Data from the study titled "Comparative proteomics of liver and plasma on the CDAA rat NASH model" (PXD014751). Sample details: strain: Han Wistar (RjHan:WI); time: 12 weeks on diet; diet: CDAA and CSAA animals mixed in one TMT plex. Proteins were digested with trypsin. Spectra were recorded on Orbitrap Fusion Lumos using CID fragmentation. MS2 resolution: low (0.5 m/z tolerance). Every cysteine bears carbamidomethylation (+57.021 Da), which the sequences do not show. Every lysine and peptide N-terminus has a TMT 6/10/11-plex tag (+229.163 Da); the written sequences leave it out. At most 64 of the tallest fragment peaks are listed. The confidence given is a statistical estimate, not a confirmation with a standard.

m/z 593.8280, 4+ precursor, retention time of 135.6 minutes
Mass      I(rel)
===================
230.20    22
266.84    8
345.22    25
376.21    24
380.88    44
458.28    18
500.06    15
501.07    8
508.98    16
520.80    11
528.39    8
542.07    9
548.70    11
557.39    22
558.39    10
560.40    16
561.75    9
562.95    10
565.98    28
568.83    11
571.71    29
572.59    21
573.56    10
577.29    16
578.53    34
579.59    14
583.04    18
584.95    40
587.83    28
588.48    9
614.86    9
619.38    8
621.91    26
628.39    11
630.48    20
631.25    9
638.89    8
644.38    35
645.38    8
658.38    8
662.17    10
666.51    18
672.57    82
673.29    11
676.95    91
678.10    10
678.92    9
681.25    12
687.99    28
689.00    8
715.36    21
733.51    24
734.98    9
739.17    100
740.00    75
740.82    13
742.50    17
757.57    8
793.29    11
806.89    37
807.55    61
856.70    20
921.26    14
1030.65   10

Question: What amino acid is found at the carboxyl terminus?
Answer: Residue: lysine (K).

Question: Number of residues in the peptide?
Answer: The peptide is 15 residues long.

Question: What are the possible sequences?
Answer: DIWPTRDEIQEVERK, probability 99%

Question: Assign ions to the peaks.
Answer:
m/z 266.84: y2++
m/z 345.22: b1
m/z 376.21: y1
m/z 380.88: y4++
m/z 458.28: b2
m/z 500.06: b6++
m/z 565.98: y7++
m/z 630.48: y8++
m/z 638.89: y13+++
m/z 644.38: b3
m/z 645.38: b3 isotope
m/z 676.95: y14+++
m/z 687.99: y9++
m/z 742.50: b10++ or y4-H2O
m/z 806.89: b11++
m/z 921.26: b13++

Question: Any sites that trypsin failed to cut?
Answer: 2 in total, after R6 and R14.